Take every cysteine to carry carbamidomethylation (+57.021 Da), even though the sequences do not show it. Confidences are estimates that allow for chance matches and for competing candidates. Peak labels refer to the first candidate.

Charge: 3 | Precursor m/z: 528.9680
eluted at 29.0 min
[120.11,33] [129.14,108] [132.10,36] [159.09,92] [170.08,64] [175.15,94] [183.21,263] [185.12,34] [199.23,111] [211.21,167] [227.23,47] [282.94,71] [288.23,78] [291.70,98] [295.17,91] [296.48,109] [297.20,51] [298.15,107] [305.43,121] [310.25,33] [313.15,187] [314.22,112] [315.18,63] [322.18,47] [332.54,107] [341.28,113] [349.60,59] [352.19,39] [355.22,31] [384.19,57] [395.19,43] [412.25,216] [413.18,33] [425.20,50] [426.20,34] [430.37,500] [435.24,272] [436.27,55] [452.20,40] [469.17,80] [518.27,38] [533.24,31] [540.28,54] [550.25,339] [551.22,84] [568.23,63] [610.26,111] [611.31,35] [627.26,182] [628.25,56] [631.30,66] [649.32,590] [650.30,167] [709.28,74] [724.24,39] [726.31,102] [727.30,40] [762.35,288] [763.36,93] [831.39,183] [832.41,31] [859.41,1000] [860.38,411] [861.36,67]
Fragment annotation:
| m/z | ion |
|---|---|
| 175.15 | y1 +R |
| 322.18 | y2 +F |
| 435.24 | y3 +L |
| 550.25 | y4 +D |
| 649.32 | y5 +V |
| 762.35 | y6 +L |
| 859.41 | y7 +P |
| 430.37 | y7++ |
| 627.26 | b5 |
| 726.31 | b6 +V |
| 518.27 | b9++ +PLV |
| 533.24 | y4-NH3 |
| 631.30 | y5-H2O |
| 297.20 | b2-H2O |
| 298.15 | b2-NH3 |
| 395.19 | b3-NH3 |
| 610.26 | b5-NH3 |
| 709.28 | b6-NH3 |
| 384.19 | a3 |
| 412.25 | b3 or b7++ |
| 120.11 | immonium F |
| 159.09 | immonium W |
| 436.27 | y3 isotope |
| 551.22 | y4 isotope |
| 611.31 | b5-NH3 isotope |
| 628.25 | b5 isotope |
| 650.30 | y5 isotope |
| 727.30 | b6 isotope |
| 763.36 | y6 isotope |
| 860.38 | y7 isotope |
Candidates, best first: {"WKPSQVPLVDLFR": 0.99}
Chemical formula: C76H117N19O18
Mass error: -0.1 ppm
Explained intensity: 65%
Cleavages seen: 8 of 12
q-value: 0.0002
Protein: HL01515p (Dmel\CG5973, Q9VM11)
Residues: 147-159
Observed mass: 1583.882 Da
Residues the ladder does not order: W1-Q5

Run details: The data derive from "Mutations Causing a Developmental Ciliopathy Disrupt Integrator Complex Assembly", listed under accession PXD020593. The study covers Drosophila melanogaster and Homo sapiens. The proteins had been digested by trypsin. Instrument used: Orbitrap Fusion. The fragment scans are low resolution (about ±0.5 m/z).